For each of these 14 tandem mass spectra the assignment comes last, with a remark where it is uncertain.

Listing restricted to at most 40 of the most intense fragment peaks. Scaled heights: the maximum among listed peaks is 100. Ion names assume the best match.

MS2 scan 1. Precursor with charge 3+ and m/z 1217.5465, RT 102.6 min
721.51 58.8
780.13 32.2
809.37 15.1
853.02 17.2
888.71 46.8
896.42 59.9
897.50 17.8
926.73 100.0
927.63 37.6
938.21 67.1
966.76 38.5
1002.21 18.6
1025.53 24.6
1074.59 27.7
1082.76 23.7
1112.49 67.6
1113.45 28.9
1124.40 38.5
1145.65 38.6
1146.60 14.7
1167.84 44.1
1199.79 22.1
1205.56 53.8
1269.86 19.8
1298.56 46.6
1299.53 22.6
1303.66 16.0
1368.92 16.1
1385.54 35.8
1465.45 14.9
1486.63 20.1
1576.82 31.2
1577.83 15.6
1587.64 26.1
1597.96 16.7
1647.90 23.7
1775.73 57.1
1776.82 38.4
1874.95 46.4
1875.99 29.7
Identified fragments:
| m/z | ion |
|---|---|
| 809.37 | y7 |
| 896.42 | y8 +S |
| 1025.53 | y9 +E |
| 1112.49 | y10 +S |
| 1298.56 | y12 +GE |
| 1385.54 | y13 +S |
| 1486.63 | y14 +T |
| 1587.64 | y15 +T |
| 1775.73 | y17 +GM |
| 1002.21 | y20++ +GAV |
| 1465.45 | y31++ |
| 721.51 | b4 |
| 1074.59 | b8 |
| 1145.65 | b9 +A |
| 1303.66 | b11 +AS |
| 1576.82 | b14 +SSV |
| 1647.90 | b15 +A |
| 853.02 | b16++ +G |
| 1874.95 | b18 +AV |
| 966.76 | b19++ +G |
| 1082.76 | b21++ +MT |
| 1205.56 | b24++ +TSG |
| 1269.86 | b25++ +E |
| 1124.40 | b22-H2O++ |
| 1167.84 | b23-H2O++ |
| 1368.92 | b27-H2O++ |
| 888.71 | b17++ or y17++ |
| 938.21 | b18++ or y18++ |
| 897.50 | y8 isotope |
| 1113.45 | y10 isotope |
| 1146.60 | b9 isotope |
| 1299.53 | y12 isotope |
| 1577.83 | b14 isotope |
| 1776.82 | y17 isotope |
| 1875.99 | b18 isotope |
Sequences that fit:
1. (tmtpro)-TDEAPQGAAASSSVAGAVGMTTSGESESDDSEMGR at M+1, probability 0.90
Modifications: a TMTpro tag on the N-terminus

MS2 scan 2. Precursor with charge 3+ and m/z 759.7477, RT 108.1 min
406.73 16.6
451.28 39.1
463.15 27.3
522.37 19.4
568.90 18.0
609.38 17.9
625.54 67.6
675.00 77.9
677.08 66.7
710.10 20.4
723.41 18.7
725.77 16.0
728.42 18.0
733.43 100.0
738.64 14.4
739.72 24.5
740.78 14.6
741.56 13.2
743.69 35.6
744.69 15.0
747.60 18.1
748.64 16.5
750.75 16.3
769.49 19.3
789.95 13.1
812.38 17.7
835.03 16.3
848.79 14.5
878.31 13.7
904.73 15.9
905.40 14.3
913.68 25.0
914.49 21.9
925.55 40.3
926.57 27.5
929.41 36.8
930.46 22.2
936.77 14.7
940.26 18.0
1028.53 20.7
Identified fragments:
| m/z | ion |
|---|---|
| 451.28 | y1 +K(tmtpro) |
| 522.37 | y2 +A |
| 609.38 | y3 +S |
| 769.49 | y4 +C(cam) |
| 929.41 | y5 +C(cam) |
| 1028.53 | y6 +V |
| 677.08 | y9++ +PNL |
| 733.43 | y10++ +L |
| 789.95 | y11++ +I |
| 812.38 | b4 |
| 406.73 | b4++ |
| 925.55 | b5 +L |
| 568.90 | b7++ +PN |
| 625.54 | b8++ +L |
| 675.00 | b9++ +V |
| 835.03 | b11++ +C(cam)C(cam) |
| 878.31 | b12++ +S |
| 926.57 | b5 isotope |
| 930.46 | y5 isotope |
Sequences that fit:
1. (tmtpro)-AH(cam)EILPNLVC(cam)C(cam)SAK(tmtpro), probability 0.65
2. (tmtpro)-AHE(cam)ILPNLVC(cam)C(cam)SAK(tmtpro), probability 0.10
3. another sequence or form, probability 0.25
Localization is not certain.

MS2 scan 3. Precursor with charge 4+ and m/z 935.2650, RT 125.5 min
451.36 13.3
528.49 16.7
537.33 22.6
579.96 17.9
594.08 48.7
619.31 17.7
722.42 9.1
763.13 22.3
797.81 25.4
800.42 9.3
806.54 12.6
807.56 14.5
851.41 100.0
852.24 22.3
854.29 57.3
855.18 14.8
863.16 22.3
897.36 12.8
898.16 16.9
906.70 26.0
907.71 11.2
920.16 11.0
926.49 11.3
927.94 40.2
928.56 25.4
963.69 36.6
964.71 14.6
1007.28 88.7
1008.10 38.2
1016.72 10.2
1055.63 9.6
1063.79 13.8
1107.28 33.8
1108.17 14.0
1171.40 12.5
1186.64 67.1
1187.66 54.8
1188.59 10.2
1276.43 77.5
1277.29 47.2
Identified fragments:
| m/z | ion |
|---|---|
| 451.36 | y1 +K(tmtpro) |
| 1055.63 | y4 +GK(tmtpro)D |
| 722.42 | y7++ +WSD |
| 807.56 | y9++ +GI |
| 927.94 | y12++ +PGS |
| 963.69 | y13++ +A |
| 1007.28 | y14++ +S |
| 1063.79 | y15++ +I |
| 1107.28 | y16++ +S |
| 1171.40 | y17++ +Q |
| 1276.43 | y19++ +PL |
| 851.41 | y19+++ |
| 800.42 | b5 |
| 1016.72 | b7 +TD |
| 537.33 | b8++ +G |
| 1186.64 | b9 +I |
| 594.08 | b9++ |
| 763.13 | b12++ +PLQ |
| 806.54 | b13++ +S |
| 863.16 | b14++ +I |
| 906.70 | b15++ +S |
| 528.49 | y4++ or b8-H2O++ |
| 1187.66 | b9 isotope |
Sequences that fit:
1. (tmtpro)-THSGLTDGIPLQSISAPGSGIWSDGK(tmtpro)DK(tmtpro) at M+1, probability 0.90
Modifications: a TMTpro tag on the N-terminus, a TMTpro tag on K26 and a TMTpro tag on K28

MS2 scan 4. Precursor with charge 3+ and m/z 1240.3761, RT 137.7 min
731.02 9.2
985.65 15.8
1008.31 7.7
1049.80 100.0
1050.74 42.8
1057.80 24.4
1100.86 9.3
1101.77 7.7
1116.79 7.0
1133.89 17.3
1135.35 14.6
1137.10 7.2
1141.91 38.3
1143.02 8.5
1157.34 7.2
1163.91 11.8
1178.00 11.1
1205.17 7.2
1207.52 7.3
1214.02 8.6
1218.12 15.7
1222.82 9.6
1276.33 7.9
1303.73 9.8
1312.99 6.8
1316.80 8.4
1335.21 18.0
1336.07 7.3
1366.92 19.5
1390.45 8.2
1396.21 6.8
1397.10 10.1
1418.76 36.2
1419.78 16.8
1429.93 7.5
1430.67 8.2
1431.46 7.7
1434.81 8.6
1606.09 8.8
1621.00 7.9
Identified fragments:
| m/z | ion |
|---|---|
| 1133.89 | y12 |
| 731.02 | y15++ +VPM |
| 1276.33 | y27++ |
| 1418.76 | y31++ |
Sequences that fit:
1. (tmtpro)-VPLAGAAGGP(ox)GIGRAAGR(me)GIPAGVPMPQAPAGLAGPVR, probability 0.15
2. (tmtpro)-VPLAGAAGGPGIGRAAGR(me)GIPAGVPM(ox)PQAPAGLAGPVR, probability 0.10
3. (tmtpro)-VPLAGAAGGPGIGR(me)AAGRGIPAGVPM(ox)PQAPAGLAGPVR, probability 0.10
4. another sequence or form, probability 0.65
Localization is not certain.

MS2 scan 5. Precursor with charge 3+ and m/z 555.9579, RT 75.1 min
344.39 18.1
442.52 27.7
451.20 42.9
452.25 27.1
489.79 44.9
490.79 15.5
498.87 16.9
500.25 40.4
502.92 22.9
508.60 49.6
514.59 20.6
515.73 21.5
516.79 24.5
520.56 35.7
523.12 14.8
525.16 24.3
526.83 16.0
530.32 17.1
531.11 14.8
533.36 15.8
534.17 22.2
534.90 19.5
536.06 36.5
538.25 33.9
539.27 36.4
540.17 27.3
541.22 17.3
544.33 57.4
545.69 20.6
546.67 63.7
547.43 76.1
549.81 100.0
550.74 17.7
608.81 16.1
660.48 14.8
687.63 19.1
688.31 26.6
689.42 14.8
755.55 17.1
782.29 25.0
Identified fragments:
| m/z | ion |
|---|---|
| 451.20 | y1 +K(tmtpro) |
| 782.29 | y4 +N(deam)DT |
| 489.79 | y6++ +PV |
| 547.43 | y7++ +D |
| 688.31 | b3 +(tmtpro)-HMD |
| 500.25 | b6++ +PVN(deam) |
| 689.42 | b3 isotope |
Sequences that fit:
1. (tmtpro)-HMDPVN(deam)DTK(tmtpro), probability 0.85
2. another sequence or form, probability 0.15
Modifications: a TMTpro tag on the N-terminus, deamidation on N6 and a TMTpro tag on K9
Precursor mass error: -10.2 ppm

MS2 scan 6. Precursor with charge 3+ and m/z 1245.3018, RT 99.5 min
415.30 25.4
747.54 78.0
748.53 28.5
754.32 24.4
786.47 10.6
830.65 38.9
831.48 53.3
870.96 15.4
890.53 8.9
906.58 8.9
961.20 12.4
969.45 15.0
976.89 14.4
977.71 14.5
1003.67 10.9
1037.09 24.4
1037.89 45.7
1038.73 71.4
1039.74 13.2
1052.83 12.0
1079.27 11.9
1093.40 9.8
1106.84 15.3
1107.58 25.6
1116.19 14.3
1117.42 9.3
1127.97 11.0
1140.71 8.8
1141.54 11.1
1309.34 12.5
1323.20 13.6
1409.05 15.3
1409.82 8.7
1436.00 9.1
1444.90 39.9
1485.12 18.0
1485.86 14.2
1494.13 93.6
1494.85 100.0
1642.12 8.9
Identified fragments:
| m/z | ion |
|---|---|
| 747.54 | y4 |
| 890.53 | b5 |
| 1003.67 | b6 +I |
| 1140.71 | b7 +H |
| 1093.40 | b17++ |
| 1309.34 | b22++ |
| 1409.05 | b24++ +AE |
| 1444.90 | b25++ +A |
| 1494.13 | b26++ +V |
| 1642.12 | b29++ +PAQ |
| 1127.97 | b18-H2O++ |
| 1485.12 | b26-H2O++ |
| 1037.89 | y19-H2O++ or y19-NH3++ |
| 748.53 | y4 isotope |
Sequences that fit:
1. (tmtpro)-DEIVEIHEEN(deam)EVASGTQSGGTEAEAVPAQK(tmtpro), probability 0.35
2. (tmtpro)-DEIVEIHEENEVASGTQ(deam)SGGTEAEAVPAQK(tmtpro), probability 0.35
3. another sequence or form, probability 0.30
Localization is not certain.

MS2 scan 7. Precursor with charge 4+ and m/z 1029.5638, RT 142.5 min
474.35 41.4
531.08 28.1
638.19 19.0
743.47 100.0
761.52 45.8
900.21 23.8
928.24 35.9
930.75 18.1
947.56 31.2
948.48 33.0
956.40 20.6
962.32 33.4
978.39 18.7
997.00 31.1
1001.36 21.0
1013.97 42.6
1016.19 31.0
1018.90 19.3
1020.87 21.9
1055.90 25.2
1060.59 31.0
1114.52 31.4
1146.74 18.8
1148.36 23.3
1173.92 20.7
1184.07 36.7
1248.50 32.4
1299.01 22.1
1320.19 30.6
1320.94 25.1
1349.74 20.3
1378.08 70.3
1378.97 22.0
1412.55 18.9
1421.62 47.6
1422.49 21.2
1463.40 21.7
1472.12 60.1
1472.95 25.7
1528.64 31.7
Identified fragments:
| m/z | ion |
|---|---|
| 1055.90 | y13++ |
| 1148.36 | y15++ +NA |
| 1184.07 | y16++ +A |
| 1248.50 | y17++ +E |
| 1299.01 | y18++ +T |
| 900.21 | y19+++ +T |
| 1378.08 | y20++ +G |
| 1421.62 | y21++ +S |
| 1472.12 | y22++ +T |
| 1528.64 | y23++ +L |
| 761.52 | b4 |
| 947.56 | b5 +W |
| 1060.59 | b6 +L |
| 531.08 | b6++ |
| 638.19 | b8++ +LT |
| 1412.55 | y21-H2O++ |
| 743.47 | b4-H2O |
Sequences that fit:
1. (tmtpro)-INTQWLLTSGTTEANAWK(tmtpro)STLVGHDT(-h2o)FTK(tmtpro), probability 0.25
2. (tmtpro)-INTQWLLTSGTTEANAWK(tmtpro)STLVGHDTFT(-h2o)K(tmtpro), probability 0.25
3. (tmtpro)-INTQWLLTSGTTEANAWK(tmtpro)STLVGHD(-h2o)TFTK(tmtpro), probability 0.20
4. (tmtpro)-INTQWLLTSGTTEANAWK(tmtpro)S(-h2o)TLVGHDTFTK(tmtpro), probability 0.10
5. another sequence or form, probability 0.20
Localization is not certain.

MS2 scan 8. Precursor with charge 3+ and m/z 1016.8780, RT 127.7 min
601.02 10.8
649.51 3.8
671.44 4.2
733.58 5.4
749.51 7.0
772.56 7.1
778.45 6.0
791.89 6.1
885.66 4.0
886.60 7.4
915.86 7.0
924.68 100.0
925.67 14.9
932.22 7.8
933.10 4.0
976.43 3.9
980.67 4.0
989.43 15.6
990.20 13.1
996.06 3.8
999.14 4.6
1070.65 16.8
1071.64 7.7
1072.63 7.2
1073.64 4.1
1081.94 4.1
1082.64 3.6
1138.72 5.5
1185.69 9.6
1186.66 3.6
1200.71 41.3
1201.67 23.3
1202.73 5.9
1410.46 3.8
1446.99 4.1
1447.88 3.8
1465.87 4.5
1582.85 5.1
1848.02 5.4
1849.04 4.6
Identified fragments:
| m/z | ion |
|---|---|
| 671.44 | y3 +GYK(tmtpro) |
| 772.56 | y4 +T |
| 885.66 | y5 +I |
| 1070.65 | y7 +GQ |
| 1185.69 | y8 +N(deam) |
| 1582.85 | y12 |
| 791.89 | y12++ |
| 1848.02 | y15 +PPA |
| 924.68 | y15++ |
| 749.51 | b4 |
| 886.60 | b5 +H |
| 1200.71 | b7 +WQ |
| 601.02 | b7++ |
| 649.51 | b8++ +P |
| 1465.87 | b10 +PA |
| 733.58 | b10++ |
| 932.22 | b14++ |
| 989.43 | b15++ +N(deam) |
| 1138.72 | b18++ +GQI |
| 1071.64 | y7 isotope |
| 1186.66 | y8 isotope |
| 1201.67 | b7 isotope |
| 1849.04 | y15 isotope |
Sequences that fit:
1. (tmtpro)-SIMIHWQPPAPATQN(deam)GQITGYK(tmtpro) at M+1, probability 0.90
Modifications: a TMTpro tag on the N-terminus, deamidation on N15 and a TMTpro tag on K22

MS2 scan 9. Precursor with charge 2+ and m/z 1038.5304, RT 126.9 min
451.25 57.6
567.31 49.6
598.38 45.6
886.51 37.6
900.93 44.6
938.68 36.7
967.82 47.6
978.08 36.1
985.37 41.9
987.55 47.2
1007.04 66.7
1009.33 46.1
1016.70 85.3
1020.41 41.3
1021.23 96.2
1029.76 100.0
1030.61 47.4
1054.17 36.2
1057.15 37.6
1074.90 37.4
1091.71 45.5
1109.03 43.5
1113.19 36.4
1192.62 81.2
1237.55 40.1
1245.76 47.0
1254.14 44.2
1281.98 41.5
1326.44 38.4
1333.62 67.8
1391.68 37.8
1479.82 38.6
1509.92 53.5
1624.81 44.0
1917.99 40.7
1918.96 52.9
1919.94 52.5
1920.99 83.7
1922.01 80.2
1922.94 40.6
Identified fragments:
| m/z | ion |
|---|---|
| 451.25 | y1 +K(tmtpro) |
| 598.38 | y2 +F |
| 1091.71 | y7 |
| 1192.62 | y8 +T |
| 1509.92 | y11 +EST |
| 1624.81 | y12 +D |
| 567.31 | b2 +(tmtpro)-FD |
| 985.37 | b6 |
| 1391.68 | b10 |
| 1029.76 | prec-H2O++ |
Sequences that fit:
1. (tmtpro)-FDESTTGSN(deam)FSFK(tmtpro), probability 0.85
2. another sequence or form, probability 0.15
Modifications: a TMTpro tag on the N-terminus, deamidation on N9 and a TMTpro tag on K13
Precursor mass error: +5.7 ppm

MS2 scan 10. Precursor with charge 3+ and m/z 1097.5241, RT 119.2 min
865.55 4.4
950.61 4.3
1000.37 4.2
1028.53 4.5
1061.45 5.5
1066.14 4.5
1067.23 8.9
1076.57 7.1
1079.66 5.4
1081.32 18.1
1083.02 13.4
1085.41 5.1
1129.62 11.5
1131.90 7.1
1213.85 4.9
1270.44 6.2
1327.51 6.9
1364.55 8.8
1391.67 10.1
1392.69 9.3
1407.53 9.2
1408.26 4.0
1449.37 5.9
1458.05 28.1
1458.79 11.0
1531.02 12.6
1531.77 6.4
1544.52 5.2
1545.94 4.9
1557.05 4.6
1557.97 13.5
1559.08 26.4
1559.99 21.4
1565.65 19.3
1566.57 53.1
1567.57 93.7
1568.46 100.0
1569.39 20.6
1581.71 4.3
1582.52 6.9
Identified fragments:
| m/z | ion |
|---|---|
| 1391.67 | y11 |
| 1081.32 | y17++ |
| 1131.90 | y18++ +T |
| 1213.85 | y19++ +Y |
| 1270.44 | y20++ +N |
| 1327.51 | y21++ +N |
| 1407.53 | y22++ +C(cam) |
| 1458.05 | y23++ +T |
| 865.55 | b5 |
| 1028.53 | b6 +Y |
| 1129.62 | b7 +T |
| 950.61 | b13++ |
| 1364.55 | b20++ |
| 1559.08 | b23++ +PQY |
| 1392.69 | y11 isotope |
Sequences that fit:
1. (tmtpro)-ATC(cam)NNYTPQFQ(deam)LRPSYSSC(cam)FPQYR, probability 0.20
2. (tmtpro)-ATC(cam)NNYTPQ(deam)FQLRPSYSSC(cam)FPQYR, probability 0.15
3. another sequence or form, probability 0.65
Localization is not certain.

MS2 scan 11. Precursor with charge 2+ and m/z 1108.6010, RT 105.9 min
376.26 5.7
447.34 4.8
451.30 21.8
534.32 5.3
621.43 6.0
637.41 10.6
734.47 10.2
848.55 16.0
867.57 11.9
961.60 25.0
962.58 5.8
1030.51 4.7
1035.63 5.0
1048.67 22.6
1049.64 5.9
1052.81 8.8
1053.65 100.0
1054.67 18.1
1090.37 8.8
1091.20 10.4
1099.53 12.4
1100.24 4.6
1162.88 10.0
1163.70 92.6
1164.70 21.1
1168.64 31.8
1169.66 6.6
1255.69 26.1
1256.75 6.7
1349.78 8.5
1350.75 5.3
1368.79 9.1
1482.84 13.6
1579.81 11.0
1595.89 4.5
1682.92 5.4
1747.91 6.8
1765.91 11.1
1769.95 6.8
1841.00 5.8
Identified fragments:
| m/z | ion |
|---|---|
| 451.30 | y1 +K(tmtpro) |
| 637.41 | y3 +SV |
| 867.57 | y5 +TE |
| 1053.65 | y7 +GE |
| 1168.64 | y8 +N(deam) |
| 1255.69 | y9 +S |
| 1368.79 | y10 +L |
| 1482.84 | y11 +N |
| 1595.89 | y12 +L |
| 1682.92 | y13 +S |
| 1769.95 | y14 +S |
| 1841.00 | y15 +A |
| 376.26 | b1 +(tmtpro)-A |
| 447.34 | b2 +A |
| 534.32 | b3 +S |
| 621.43 | b4 +S |
| 734.47 | b5 +L |
| 848.55 | b6 +N |
| 961.60 | b7 +L |
| 1048.67 | b8 +S |
| 1163.70 | b9 +N(deam) |
| 1349.78 | b11 +GE |
| 1579.81 | b13 +TE |
| 1765.91 | b15 +SV |
| 1035.63 | y7-H2O |
| 1030.51 | b8-H2O |
| 1747.91 | b15-H2O |
| 1099.53 | prec-H2O++ |
| 962.58 | b7 isotope |
| 1049.64 | b8 isotope |
| 1054.67 | y7 isotope |
| 1164.70 | b9 isotope |
| 1169.66 | y8 isotope |
| 1256.75 | y9 isotope |
Sequences that fit:
1. (tmtpro)-AASSLNLSN(deam)GETESVK(tmtpro), probability 0.99
Modifications: a TMTpro tag on the N-terminus, deamidation on N9 and a TMTpro tag on K16
Precursor mass error: +2.0 ppm

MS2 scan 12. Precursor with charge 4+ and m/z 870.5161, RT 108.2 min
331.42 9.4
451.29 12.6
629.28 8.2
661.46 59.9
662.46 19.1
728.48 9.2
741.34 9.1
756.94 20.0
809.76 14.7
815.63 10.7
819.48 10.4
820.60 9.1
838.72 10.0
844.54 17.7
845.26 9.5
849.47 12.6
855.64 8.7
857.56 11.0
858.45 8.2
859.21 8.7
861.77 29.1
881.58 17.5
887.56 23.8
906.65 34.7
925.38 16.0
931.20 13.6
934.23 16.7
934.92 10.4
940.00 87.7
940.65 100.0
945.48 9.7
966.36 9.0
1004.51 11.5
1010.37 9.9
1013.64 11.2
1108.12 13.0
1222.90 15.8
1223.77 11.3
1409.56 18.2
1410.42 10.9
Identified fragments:
| m/z | ion |
|---|---|
| 451.29 | y1 +K(tmtpro) |
| 661.46 | y3 +PI |
| 331.42 | y3++ |
| 819.48 | y5 +GT |
| 1222.90 | b17++ |
| 887.56 | b19+++ +SQ |
| 906.65 | b20+++ +G |
| 1409.56 | b21++ +T |
| 940.00 | b21+++ |
| 838.72 | b2 or b18-H2O+++ |
| 662.46 | y3 isotope |
Sequences that fit:
1. (tmtpro)-K(tmtpro)TPEVVQSTRPIIEGSISQGTPIK(tmtpro) at M+1, probability 0.55
2. (tmtpro)-K(tmtpro)TPEVVQSTRPIIEGSISQ(deam)GTPIK(tmtpro), probability 0.05
3. another sequence or form, probability 0.40

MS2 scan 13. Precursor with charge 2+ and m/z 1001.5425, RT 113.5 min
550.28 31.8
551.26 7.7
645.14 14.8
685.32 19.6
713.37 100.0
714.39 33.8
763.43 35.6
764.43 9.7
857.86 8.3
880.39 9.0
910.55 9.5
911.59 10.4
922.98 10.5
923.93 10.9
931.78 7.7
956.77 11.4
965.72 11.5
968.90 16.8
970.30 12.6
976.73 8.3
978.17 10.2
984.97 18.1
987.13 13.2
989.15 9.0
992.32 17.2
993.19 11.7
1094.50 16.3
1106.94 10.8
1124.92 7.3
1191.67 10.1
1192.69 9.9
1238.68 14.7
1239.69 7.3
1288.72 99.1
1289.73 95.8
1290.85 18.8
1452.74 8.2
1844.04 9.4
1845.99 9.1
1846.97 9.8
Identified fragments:
| m/z | ion |
|---|---|
| 763.43 | y4 |
| 910.55 | y5 +F |
| 1094.50 | y7 +PS |
| 1191.67 | y8 +P |
| 1288.72 | y9 +P |
| 645.14 | y9++ |
| 550.28 | b2 +(tmtpro)-NM |
| 713.37 | b3 +Y |
| 1238.68 | b8 |
| 685.32 | a3 |
| 992.32 | prec-H2O++ |
| 551.26 | b2 isotope |
| 714.39 | b3 isotope |
| 764.43 | y4 isotope |
| 1239.69 | b8 isotope |
| 1289.73 | y9 isotope |
Sequences that fit:
1. (tmtpro)-NMYPPPSFPTNK(tmtpro) at M+1, probability 0.98
Modifications: a TMTpro tag on the N-terminus and a TMTpro tag on K12

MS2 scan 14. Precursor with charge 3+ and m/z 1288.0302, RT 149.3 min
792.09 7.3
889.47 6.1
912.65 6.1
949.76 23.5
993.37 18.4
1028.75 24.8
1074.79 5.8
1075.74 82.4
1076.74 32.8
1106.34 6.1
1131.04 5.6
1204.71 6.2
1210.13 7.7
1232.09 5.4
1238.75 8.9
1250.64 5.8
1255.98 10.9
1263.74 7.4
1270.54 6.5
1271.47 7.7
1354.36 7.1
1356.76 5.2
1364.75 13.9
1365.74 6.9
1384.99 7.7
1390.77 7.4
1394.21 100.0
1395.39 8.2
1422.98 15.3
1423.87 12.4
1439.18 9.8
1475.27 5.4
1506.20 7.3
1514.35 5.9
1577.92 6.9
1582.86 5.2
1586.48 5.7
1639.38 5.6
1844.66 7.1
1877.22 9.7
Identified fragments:
| m/z | ion |
|---|---|
| 1028.75 | y9 |
| 1238.75 | y11 +PL |
| 1422.98 | y13 +PS |
| 1582.86 | y14 +C(cam) |
| 792.09 | y14++ |
| 949.76 | y17++ +PAF |
| 993.37 | y18++ +S |
| 1074.79 | y19++ +Y |
| 1204.71 | y21++ +FL |
| 1394.21 | y25++ |
| 1475.27 | y26++ +Y |
| 912.65 | b7 |
| 1075.74 | b8 +Y |
| 1877.22 | b15 |
| 1384.99 | y25-H2O++ |
| 1514.35 | b26-H2O++ |
| 1076.74 | b8 isotope |
| 1423.87 | y13 isotope |
Sequences that fit:
1. (tmtpro)-LPAGGVLYPPPSFLYSPAFC(cam)PSPLPDTSLLQVR at M+1, probability 0.90
Modifications: a TMTpro tag on the N-terminus and carbamidomethylation on C20

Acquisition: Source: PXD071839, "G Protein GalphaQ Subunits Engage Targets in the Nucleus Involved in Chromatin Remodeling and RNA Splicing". The sample material stems from Homo sapiens. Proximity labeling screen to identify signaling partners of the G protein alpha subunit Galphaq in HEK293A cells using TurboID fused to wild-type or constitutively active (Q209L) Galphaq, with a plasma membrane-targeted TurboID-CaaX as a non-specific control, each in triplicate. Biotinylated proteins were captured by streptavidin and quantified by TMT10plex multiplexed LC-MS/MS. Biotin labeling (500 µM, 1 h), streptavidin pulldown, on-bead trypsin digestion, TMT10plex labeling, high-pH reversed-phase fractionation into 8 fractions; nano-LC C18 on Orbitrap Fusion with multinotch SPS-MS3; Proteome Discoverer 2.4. Digestion protease: trypsin. Instrument used: Orbitrap Fusion. Fragmentation used: CID. Low-resolution MS/MS; allow 0.5 m/z on fragment masses.